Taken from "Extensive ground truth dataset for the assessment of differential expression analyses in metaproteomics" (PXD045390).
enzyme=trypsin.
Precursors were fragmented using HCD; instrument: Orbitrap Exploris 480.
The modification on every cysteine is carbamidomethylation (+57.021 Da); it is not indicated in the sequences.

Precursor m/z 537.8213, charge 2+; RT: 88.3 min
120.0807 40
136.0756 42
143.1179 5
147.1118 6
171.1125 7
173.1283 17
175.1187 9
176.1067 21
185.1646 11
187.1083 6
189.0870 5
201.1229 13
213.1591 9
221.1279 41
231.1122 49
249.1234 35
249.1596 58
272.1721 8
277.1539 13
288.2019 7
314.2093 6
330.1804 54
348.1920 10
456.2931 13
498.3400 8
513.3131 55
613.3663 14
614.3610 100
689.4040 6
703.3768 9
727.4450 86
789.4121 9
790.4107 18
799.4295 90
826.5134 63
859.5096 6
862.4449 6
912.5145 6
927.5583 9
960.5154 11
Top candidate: FTVLTGPLAR
Est. probability: 99%
Not ruled out: -
PTMs: none | Monoisotopic mass: 1073.6233 Da | Mass error: +4.4 ppm | Explained intensity: 63% | Precursor neutral mass: 1073.628 Da | Order not fixed by the main ion series: P7-A9
Labelled peaks:
614.3610,y6
727.4450,y7
826.5134,y8
513.3131,y5
330.1804,b3-H2O
231.1122,b2-H2O
221.1279,a2
120.0807,immonium F
249.1234,b2
173.1283,internal-TV-CO
456.2931,y4
201.1229,internal-TV
185.1646,internal-VL-CO
348.1920,b3
175.1187,y1
927.5583,y9
213.1591,internal-VL
314.2093,internal-TVL